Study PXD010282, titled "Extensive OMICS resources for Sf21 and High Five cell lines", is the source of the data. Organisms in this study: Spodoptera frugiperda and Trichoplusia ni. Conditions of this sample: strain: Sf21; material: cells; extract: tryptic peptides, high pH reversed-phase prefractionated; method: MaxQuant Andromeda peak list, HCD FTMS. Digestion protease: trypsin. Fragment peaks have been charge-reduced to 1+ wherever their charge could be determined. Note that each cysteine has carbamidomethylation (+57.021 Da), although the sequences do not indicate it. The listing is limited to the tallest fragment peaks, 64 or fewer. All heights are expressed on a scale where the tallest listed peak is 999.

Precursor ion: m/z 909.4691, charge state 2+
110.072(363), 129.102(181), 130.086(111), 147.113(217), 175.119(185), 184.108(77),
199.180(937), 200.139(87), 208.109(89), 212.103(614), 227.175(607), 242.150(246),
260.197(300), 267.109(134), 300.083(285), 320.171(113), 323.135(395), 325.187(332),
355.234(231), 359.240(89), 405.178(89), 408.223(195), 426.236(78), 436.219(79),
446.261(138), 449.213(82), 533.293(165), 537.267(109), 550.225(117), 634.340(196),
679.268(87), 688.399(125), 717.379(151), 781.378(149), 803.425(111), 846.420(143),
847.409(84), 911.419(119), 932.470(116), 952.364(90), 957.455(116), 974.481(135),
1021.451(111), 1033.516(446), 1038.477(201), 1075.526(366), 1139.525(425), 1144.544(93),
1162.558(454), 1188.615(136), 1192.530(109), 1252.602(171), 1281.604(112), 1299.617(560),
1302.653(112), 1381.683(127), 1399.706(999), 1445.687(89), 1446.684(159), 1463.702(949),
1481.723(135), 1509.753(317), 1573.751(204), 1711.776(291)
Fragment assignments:
147.113  y1 +K
260.197  y2 +L
446.261  y4 +GE
533.293  y5 +S
634.340  y6 +T
781.378  y7 +M[+15.9949]
1038.477  y9 +QE
1139.525  y10 +T
1252.602  y11 +L
1463.702  y13 +PN
227.175  b2 +IL
355.234  b3 +Q
129.102  y1-H2O
130.086  y1-NH3
717.379  y7-CH4SO
846.420  y8-CH4SO
974.481  y9-CH4SO
1021.451  y9-NH3
1075.526  y10-CH4SO
1188.615  y11-CH4SO
1302.653  y12-CH4SO
1399.706  y13-CH4SO
1445.687  y13-H2O
1446.684  y13-NH3
1573.751  y14-H2O
199.180  a2
325.187  int. PNL
426.236  int. PNLT
Candidates:
1. ILQPNLTQEM[+15.9949]TSGELK (about even, 50%)
2. LLQPNLTQEM[+15.9949]TSGELK (about even, 50%)
Precursor neutral mass: 1816.924 Da